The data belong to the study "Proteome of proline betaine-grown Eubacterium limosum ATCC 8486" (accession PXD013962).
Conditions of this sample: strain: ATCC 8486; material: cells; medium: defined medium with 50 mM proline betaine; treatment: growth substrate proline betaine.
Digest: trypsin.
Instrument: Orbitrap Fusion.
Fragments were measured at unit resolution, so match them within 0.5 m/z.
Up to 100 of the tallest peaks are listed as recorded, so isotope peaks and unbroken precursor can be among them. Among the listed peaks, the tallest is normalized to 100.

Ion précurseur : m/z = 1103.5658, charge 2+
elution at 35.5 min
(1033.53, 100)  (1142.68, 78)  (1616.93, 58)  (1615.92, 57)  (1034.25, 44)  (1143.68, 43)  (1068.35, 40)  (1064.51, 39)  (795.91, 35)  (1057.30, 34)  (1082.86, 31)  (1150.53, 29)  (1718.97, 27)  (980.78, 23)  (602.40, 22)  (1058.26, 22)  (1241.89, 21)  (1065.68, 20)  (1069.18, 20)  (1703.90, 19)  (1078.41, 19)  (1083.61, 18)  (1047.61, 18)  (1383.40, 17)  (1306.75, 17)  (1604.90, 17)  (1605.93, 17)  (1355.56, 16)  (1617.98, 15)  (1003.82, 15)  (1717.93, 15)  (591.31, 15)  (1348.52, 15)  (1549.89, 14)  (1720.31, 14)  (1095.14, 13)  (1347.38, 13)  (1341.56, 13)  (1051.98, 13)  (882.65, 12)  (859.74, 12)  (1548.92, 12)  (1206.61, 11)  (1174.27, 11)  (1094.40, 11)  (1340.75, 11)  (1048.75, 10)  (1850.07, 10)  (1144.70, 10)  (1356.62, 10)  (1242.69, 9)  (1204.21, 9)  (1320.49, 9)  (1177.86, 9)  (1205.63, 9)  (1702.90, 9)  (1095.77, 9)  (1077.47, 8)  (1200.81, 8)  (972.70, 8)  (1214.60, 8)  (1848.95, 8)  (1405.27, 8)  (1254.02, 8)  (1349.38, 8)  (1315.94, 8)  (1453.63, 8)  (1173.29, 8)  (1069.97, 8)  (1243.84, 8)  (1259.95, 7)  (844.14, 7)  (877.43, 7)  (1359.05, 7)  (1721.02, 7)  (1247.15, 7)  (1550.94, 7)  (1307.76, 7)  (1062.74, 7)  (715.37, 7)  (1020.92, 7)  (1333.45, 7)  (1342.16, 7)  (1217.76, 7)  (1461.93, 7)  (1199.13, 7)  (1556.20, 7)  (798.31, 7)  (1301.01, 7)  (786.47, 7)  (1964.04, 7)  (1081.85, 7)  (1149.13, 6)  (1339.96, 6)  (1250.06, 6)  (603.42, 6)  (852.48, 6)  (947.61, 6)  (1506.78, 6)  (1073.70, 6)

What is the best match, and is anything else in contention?
FVQESPYNVGLDAAILMNPK (confidence 99%)

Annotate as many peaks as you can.
b5 = 591.31, y5 = 602.40, y5 13C = 603.42, y6 = 715.37, y7 = 786.47, b8-H2O = 947.61, y9 = 972.70, y18^2 = 980.78, b9-NH3 = 1047.61, b9-NH3 13C = 1048.75, b9 = 1064.51, b9 13C = 1065.68, y11 = 1142.68, y11 13C = 1143.68, b11-NH3 = 1217.76, y12 = 1241.89, y12 13C = 1242.69, b15 = 1604.90, b15 13C = 1605.93, y15 = 1615.92, y15 13C = 1616.93, y16 = 1702.90, b16 = 1717.93, b17 = 1848.95, b17 13C = 1850.07

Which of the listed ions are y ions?
y5, y6, y7, y9, y11, y12, y15, y16 and y18.

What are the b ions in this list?
b5, b9, b15, b16 and b17.